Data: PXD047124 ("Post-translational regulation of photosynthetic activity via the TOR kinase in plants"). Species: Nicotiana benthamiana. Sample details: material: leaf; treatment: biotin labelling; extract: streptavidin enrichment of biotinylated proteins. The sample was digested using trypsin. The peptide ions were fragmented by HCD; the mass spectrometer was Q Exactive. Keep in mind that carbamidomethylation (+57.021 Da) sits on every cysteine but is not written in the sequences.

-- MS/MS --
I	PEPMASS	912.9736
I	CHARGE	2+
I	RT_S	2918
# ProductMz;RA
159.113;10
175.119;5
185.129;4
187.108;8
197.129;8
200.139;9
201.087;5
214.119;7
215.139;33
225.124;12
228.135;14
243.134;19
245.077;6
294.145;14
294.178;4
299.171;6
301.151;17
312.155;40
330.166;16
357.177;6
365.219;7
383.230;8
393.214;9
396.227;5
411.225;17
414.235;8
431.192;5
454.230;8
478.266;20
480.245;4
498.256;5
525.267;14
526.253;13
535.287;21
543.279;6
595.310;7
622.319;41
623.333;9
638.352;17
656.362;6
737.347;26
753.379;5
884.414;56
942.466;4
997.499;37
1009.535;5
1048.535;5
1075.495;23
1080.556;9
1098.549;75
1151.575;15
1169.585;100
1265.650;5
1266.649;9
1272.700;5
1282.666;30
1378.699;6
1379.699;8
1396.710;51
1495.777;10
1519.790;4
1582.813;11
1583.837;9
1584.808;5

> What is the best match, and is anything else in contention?
ELSLNLGTLFDSGPSFK, 98%

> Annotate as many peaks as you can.
294.178 is y2, 478.266 is y4, 535.287 is y5, 622.319 is y6, 737.347 is y7, 884.414 is y8, 997.499 is y9, 1098.549 is y10, 1495.777 is y14, 1582.813 is y15, 243.134 is b2, 330.166 is b3, 225.124 is b2-18, 312.155 is b3-18, 215.139 is a2, 200.139 is internal LN-28, 228.135 is internal LN

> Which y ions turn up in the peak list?
y2, y4, y5, y6, y7, y8, y9, y10, y14 and y15.

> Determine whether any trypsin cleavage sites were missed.
No, none.